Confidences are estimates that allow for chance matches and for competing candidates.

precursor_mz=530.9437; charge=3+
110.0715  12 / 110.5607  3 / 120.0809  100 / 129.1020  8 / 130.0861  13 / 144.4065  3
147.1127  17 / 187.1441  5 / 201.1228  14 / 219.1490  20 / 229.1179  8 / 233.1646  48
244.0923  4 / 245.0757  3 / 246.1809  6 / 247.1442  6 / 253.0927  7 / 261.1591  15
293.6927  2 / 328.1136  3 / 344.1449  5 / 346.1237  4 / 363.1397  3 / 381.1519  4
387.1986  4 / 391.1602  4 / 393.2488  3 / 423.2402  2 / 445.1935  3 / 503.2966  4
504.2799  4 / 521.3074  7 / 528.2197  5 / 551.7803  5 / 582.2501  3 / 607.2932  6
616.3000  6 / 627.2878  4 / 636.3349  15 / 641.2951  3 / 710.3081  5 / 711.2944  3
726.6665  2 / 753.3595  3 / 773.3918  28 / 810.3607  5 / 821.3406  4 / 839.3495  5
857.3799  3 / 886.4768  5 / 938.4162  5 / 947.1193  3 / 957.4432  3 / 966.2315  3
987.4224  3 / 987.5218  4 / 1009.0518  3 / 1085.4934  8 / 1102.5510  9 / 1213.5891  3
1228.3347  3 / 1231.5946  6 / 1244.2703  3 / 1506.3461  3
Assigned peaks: 147.11: y1 +K, 246.18: y2 +V, 393.25: y3 +F, 521.31: y4 +Q, 636.33: y5 +D, 773.39: y6 +H, 387.20: y6++, 886.48: y7 +I, 987.52: y8 +T, 1102.55: y9 +D, 551.78: y9++, 1231.59: y10 +E, 616.30: y10++, 261.16: b2 +LF, 129.10: y1-H2O, 130.09: y1-NH3, 503.30: y4-H2O, 504.28: y4-NH3, 1213.59: y10-H2O, 607.29: y10-H2O++, 233.16: a2, 201.12: internal-VE-CO, 219.15: internal-FV-CO, 229.12: internal-VE, 244.09: internal-DQ, 245.08: internal-ED, 247.14: internal-FV, 253.09: internal-HD, 328.11: internal-EDT-H2O, 344.14: internal-VED, 346.12: internal-EDT, 381.15: internal-HDQ, 391.16: internal-DQF, 445.19: internal-VEDT, 528.22: internal-HDQF, 110.07: Imm-H, 120.08: Imm-F
Top hit: LFVEDTIHDQFVK (99%)
Mods: none | Mass error: +0.2 ppm | Matched intensity: 82% | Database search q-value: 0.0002 | From protein: Aldehyde dehydrogenase 1 family member L1 (ALDH1L1, A0A671UEE5) | Position in protein: 761-773 | Residues the ladder does not order: L1-F2

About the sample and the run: Organism(s): Sparus aurata. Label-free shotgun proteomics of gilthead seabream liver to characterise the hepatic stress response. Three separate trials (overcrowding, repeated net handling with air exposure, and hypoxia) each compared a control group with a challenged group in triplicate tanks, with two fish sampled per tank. Sample details: material: liver; trial: net handling; time: 45 days. Digestion protease: trypsin. Which instrument? Q Exactive.